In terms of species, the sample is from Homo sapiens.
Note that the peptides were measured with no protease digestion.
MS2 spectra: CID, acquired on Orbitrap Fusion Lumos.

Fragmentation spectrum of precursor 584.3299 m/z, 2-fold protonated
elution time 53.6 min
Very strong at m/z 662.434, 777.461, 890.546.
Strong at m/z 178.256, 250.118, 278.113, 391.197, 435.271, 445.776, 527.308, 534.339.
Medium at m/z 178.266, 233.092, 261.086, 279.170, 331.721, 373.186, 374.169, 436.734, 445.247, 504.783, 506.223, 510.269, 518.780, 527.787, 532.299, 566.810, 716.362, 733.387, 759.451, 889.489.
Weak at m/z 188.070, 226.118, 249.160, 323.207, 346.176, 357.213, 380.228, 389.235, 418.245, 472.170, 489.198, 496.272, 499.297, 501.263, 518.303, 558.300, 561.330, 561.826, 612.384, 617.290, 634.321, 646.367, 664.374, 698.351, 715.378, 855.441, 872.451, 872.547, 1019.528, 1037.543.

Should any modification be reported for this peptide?
No reportable modification.

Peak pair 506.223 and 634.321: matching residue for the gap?
Observed 128.098, residue mass 128.095, matched to lysine (K).

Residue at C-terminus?
Leucine or isoleucine (L/I).

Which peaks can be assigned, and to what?
m/z 250.118: a2
m/z 261.086: b2-NH3
m/z 278.113: b2
m/z 279.170: y2
m/z 323.207: y5-NH3²⁺
m/z 331.721: y5²⁺
m/z 357.213: IDK internal
m/z 373.186: b3-H2O
m/z 374.169: b3-NH3
m/z 380.228: y6-H2O²⁺
m/z 389.235: y6²⁺
m/z 391.197: b3
m/z 418.245: y3-NH3
m/z 435.271: y3
m/z 436.734: b7-NH3²⁺
m/z 445.247: b7²⁺
m/z 445.776: y7²⁺
m/z 489.198: b4-NH3
m/z 499.297: DKVR internal
m/z 506.223: b4
m/z 510.269: b8-NH3²⁺
m/z 518.303: y8-H2O²⁺
m/z 518.780: b8²⁺
m/z 527.308: y8²⁺
m/z 534.339: y4
m/z 617.290: b5-NH3
m/z 634.321: b5
m/z 662.434: y5
m/z 715.378: b6-H2O
m/z 716.362: b6-NH3
m/z 733.387: b6
m/z 759.451: y6-H2O
m/z 777.461: y6
m/z 889.489: b7
m/z 890.546: y7
m/z 1019.528: b8-NH3

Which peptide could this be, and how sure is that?
NYIDKVRFL
Probability correct: 99%
Other candidates: nothing close

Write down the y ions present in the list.
y2, y3, y4, y5, y6, y7 and y8.

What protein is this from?
Vimentin (VIM, P08670), residues 116 to 124.

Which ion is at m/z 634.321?
m/z 634.321 is assigned as b5, that is, the first 5 residues (NYIDK), charge 1+.

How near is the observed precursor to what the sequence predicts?
The m/z should be 584.3297 in theory, so the error is +0.4 ppm.